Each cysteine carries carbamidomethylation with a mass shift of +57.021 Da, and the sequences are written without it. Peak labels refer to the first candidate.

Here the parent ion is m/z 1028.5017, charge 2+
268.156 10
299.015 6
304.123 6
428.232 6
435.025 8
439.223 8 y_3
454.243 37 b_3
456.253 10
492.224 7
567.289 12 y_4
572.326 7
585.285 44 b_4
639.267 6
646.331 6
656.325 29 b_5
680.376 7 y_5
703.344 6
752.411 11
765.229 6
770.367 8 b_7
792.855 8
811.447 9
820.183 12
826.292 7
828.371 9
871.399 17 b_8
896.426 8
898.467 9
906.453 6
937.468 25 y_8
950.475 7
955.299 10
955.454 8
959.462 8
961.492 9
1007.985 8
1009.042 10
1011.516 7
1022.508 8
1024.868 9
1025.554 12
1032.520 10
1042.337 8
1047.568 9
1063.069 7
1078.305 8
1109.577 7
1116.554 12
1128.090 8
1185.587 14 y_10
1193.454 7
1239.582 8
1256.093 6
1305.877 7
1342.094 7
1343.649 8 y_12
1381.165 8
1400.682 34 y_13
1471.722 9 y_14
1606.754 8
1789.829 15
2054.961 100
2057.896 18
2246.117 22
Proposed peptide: [Delta:H(2)C(2)]-LQWMAGGTFTGEALQYTR
Probability: 0.90
Mass error: +0.2 ppm; Cleavages seen: 10 of 17; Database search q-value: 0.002; Precursor neutral mass: 2054.989 Da; Residues whose order the peaks leave open: L1-W3, F9-T10, G11-A13, Y16-R18

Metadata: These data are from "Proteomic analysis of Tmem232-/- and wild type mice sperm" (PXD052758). The material is from Mus musculus. Recorded for this sample: material: sperm from caudal epididymis; time: 8 weeks old; multiplexed genotypes: Tmem232 knockout and wild type. Protein cleavage by trypsin. MS used: timsTOF Pro. Multiply charged fragments may be listed at their singly charged m/z, since the data were charge-deconvoluted.